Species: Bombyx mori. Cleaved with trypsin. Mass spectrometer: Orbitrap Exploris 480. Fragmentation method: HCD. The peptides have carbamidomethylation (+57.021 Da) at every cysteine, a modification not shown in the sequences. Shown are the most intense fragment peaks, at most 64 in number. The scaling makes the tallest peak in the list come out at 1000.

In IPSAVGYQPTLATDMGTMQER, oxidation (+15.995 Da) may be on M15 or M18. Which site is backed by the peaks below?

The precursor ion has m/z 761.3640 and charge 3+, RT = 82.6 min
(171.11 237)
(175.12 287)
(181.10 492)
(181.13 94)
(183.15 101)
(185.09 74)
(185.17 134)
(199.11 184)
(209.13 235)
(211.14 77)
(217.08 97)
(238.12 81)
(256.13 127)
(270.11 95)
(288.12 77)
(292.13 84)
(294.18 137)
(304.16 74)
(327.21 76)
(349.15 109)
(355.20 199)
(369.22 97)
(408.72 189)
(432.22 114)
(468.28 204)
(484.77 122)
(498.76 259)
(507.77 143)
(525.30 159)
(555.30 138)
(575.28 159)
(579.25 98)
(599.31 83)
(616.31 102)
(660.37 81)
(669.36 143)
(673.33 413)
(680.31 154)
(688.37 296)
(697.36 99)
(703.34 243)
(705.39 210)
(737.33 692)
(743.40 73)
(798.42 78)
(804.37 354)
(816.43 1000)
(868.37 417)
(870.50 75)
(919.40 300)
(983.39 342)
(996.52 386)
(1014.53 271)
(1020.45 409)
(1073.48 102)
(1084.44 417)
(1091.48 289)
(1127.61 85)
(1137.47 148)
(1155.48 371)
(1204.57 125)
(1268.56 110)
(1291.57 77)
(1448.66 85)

M18, not M15, is consistent with y4 at 579.25, y5 at 680.31 and y6 at 737.33. The site is M18, that is, IPSAVGYQPTLATDMGTM(ox)QER.

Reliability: 0.98
Explained peaks:
171.11	int(AV)
175.12	y1
181.10	int(PT-H2O)
183.15	a2
185.09	int(PS)
199.11	int(PT)
211.14	b2
217.08	int(TD)
238.12	int(PSA-H2O)
256.13	int(PSA)
270.11	int(ATD-H2O)
288.12	int(ATD)
292.13	int(YQ)
304.16	y2
349.15	int(GYQ)
355.20	int(PSAV)
369.22	b4
432.22	y3
468.28	b5
525.30	b6
575.28	int(PSAVGY)
579.25	y4
599.31	int(PTLATD)
616.31	y5-CH4SO
660.37	a7
673.33	y6-CH4SO
680.31	y5
688.37	b7
737.33	y6
798.42	b8-H2O
804.37	y7-CH4SO
816.43	b8
868.37	y7
919.40	y8-CH4SO
983.39	y8
996.52	b10-H2O
1014.53	b10
1020.45	y9-CH4SO
1084.44	y9
1091.48	y10-CH4SO
1127.61	b11
1137.47	y10-H2O
1155.48	y10
1204.57	y11-CH4SO
1268.56	y11
1448.66	y13-H2O